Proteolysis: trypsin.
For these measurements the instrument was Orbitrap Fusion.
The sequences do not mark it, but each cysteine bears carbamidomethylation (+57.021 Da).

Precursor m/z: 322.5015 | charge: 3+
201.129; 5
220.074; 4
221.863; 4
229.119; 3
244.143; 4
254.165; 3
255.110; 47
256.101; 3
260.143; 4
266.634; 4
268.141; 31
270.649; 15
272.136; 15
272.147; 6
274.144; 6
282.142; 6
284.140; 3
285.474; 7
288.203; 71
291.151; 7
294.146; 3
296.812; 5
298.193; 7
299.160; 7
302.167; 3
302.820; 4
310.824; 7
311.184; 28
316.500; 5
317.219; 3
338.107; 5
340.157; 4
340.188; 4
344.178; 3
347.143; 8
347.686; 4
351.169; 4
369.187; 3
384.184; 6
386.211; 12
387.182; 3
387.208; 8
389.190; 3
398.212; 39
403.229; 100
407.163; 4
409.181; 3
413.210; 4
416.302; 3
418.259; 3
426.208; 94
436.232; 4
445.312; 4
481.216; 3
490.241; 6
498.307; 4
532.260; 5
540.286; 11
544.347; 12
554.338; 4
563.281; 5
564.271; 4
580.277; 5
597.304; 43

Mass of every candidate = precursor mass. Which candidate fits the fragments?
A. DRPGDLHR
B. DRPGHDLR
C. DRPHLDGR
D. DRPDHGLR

The answer is B. Count of matched b and y ions: 8 for A, 11 for B, 5 for C and 6 for D.

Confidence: 99%
Peak labels: 288.203 -> y2; 403.229 -> y3; 540.286 -> y4; 270.649 -> y4^2; 597.304 -> y5; 299.160 -> y5^2; 347.686 -> y6^2; 272.136 -> b2; 369.187 -> b3; 426.208 -> b4; 282.142 -> b5^2; 386.211 -> y3-NH3; 580.277 -> y5-NH3; 255.110 -> b2-NH3; 409.181 -> b4-NH3; 387.182 -> b7-H2O^2; 244.143 -> a2; 398.212 -> a4; 316.500 -> prec-H2O^3; 229.119 -> internal DL; 311.184 -> internal RPG